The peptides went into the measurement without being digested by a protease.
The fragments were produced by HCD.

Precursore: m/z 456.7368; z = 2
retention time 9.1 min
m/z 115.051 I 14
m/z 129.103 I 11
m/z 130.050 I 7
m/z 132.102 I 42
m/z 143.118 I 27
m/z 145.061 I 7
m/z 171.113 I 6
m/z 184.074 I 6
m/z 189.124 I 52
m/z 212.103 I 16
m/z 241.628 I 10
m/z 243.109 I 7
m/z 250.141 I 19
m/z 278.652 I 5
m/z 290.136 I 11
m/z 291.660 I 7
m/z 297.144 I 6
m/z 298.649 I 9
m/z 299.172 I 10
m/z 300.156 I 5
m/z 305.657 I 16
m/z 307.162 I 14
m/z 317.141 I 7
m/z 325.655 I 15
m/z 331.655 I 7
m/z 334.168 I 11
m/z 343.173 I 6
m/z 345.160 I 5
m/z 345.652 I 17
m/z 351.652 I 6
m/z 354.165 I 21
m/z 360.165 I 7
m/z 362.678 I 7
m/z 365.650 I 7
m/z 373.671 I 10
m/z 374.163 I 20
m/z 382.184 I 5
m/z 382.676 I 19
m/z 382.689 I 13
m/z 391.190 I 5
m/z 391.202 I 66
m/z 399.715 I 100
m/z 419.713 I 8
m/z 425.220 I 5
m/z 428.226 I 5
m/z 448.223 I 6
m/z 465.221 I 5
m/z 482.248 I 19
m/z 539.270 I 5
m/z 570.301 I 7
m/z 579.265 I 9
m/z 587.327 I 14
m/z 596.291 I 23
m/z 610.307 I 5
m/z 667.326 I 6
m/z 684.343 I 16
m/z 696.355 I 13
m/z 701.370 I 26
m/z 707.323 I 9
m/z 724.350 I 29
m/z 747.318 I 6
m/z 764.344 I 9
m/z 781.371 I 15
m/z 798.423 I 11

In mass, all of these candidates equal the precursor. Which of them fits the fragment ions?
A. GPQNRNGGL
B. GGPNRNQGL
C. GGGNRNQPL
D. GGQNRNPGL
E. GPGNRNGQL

B, peptide GGPNRNQGL. Matched b and y ions by option: 9 for A, 17 for B, 7 for C, 11 for D and 11 for E.

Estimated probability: 99%
Peak identities: b2 at 115.051 | y1 at 132.102 | y2-H2O at 171.113 | y2 at 189.124 | b3 at 212.103 | b5^2 at 241.628 | int. NQ at 243.109 | b6-NH3^2 at 290.136 | b6^2 at 298.649 | y3-H2O at 299.172 | y3-NH3 at 300.156 | b7-NH3^2 at 354.165 | b7^2 at 362.678 | b8-H2O^2 at 382.184 | b8-NH3^2 at 382.676 | b8^2 at 391.190 | y7-NH3^2 at 391.202 | y7^2 at 399.715 | y8-NH3^2 at 419.713 | y8^2 at 428.226 | precursor-NH3^2 at 448.223 | b5-NH3 at 465.221 | b5 at 482.248 | y5-NH3 at 570.301 | b6-NH3 at 579.265 | y5 at 587.327 | b6 at 596.291 | int. PNRNQ at 610.307 | int. PNRNQG at 667.326 | y6-NH3 at 684.343 | a7 at 696.355 | y6 at 701.370 | b7-NH3 at 707.323 | b7 at 724.350 | b8-NH3 at 764.344 | b8 at 781.371 | y7 at 798.423